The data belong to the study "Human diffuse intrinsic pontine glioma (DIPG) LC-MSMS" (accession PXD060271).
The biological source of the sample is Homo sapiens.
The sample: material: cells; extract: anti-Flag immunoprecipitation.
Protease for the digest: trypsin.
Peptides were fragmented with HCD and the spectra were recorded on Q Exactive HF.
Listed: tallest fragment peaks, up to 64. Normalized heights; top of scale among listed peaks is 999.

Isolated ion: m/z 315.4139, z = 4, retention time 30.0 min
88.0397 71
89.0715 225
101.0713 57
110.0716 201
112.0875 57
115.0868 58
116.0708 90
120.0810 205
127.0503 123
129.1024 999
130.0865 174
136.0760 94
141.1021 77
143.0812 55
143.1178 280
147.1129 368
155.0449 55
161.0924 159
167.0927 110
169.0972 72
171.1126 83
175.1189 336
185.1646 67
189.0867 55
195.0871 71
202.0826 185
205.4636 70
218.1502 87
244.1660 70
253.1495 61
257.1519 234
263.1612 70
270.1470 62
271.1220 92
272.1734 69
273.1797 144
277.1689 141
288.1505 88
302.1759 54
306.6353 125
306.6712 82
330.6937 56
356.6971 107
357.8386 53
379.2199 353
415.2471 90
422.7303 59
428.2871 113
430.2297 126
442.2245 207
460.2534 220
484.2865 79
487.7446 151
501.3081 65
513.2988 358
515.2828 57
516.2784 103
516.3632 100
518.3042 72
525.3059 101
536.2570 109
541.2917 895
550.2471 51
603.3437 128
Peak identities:
immonium D 88.0397
immonium H 110.0716
immonium R-NH3 112.0875
immonium F 120.0810
a2 143.1178
b2 171.1126
y1 175.1189
y5(2+) 356.6971
y6(2+) 430.2297
y7(2+) 487.7446
y4 518.3042
y8-NH3(2+) 536.2570
Peptide candidates:
1) LGNDFH[+57.0215]TNKR [75%]